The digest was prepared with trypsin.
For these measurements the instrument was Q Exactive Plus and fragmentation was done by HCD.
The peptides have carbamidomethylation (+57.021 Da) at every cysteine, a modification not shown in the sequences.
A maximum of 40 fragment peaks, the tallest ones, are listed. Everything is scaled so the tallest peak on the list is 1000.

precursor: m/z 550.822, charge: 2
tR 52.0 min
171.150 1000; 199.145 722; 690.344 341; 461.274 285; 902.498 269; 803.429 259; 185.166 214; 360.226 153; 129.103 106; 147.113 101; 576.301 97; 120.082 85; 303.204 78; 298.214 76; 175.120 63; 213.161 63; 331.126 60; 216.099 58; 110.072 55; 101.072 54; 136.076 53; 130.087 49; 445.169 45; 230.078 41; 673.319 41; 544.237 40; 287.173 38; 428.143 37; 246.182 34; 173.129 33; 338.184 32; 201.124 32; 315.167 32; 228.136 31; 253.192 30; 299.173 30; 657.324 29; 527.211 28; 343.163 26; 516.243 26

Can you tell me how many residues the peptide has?
11 residues long.

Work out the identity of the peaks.
171.150 = a2; 199.145 = b2; 690.344 = y7; 461.274 = y5; 902.498 = y9; 803.429 = y8; 185.166 = int(VI-CO); 360.226 = y4; 129.103 = y1-H2O; 147.113 = y1; 576.301 = y6; 303.204 = y3; 298.214 = b3; 213.161 = int(VI); 331.126 = int(NDT); 216.099 = int(TGG); 130.087 = y1-NH3; 230.078 = int(ND); 673.319 = y7-NH3; 246.182 = y2; 315.167 = int(TGGV); 228.136 = int(IN); 343.163 = int(IND)

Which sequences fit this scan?
  VVVINDTGGVK (prob. 0.90)

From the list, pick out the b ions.
b2 and b3.